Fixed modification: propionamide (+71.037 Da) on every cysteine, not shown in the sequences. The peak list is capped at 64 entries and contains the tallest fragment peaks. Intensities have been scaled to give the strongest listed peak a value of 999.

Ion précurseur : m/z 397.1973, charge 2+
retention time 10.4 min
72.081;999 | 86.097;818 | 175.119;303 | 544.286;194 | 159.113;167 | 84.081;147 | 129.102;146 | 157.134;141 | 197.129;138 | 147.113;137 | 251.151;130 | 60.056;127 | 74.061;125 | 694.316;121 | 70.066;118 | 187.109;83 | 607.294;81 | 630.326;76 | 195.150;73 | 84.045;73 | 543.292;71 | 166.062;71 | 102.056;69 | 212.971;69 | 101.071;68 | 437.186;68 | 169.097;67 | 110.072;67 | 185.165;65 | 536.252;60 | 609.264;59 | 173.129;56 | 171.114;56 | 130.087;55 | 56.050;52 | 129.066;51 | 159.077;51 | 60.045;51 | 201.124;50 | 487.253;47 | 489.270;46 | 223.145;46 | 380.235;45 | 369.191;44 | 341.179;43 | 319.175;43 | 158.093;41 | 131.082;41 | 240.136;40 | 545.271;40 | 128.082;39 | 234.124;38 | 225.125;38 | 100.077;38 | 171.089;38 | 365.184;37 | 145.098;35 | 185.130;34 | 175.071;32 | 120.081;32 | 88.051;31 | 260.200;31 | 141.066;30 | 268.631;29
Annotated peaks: 175.119 -> y1 | 437.186 -> y3 | 536.252 -> y4 | 268.631 -> y4^2 | 607.294 -> y5 | 694.316 -> y6 | 187.109 -> b2 | 158.093 -> y1-17 | 543.292 -> y5-64 | 630.326 -> y6-64 | 169.097 -> b2-18 | 240.136 -> b3-18 | 159.113 -> a2 | 60.045 -> imm(S) | 72.081 -> imm(V)
Rank 1: VSAVM[Oxidation]DR 99%
Mods: oxidation on M5 | Formula: C31H56N10O12S | Calculated monoisotopic mass: 792.3800 Da | Error: +0.1 ppm | Explained intensity: 36% | Bond coverage: 5 of 6 | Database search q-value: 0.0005

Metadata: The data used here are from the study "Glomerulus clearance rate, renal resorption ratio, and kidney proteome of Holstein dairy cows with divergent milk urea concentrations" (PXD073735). The biological material was derived from Bos taurus. Experimental condition: strain: German Holstein; material: kidney cortex and medulla; medium: total mixed ration, 15% crude protein. The proteins were cleaved with trypsin. Acquisition was done on Q Exactive HF.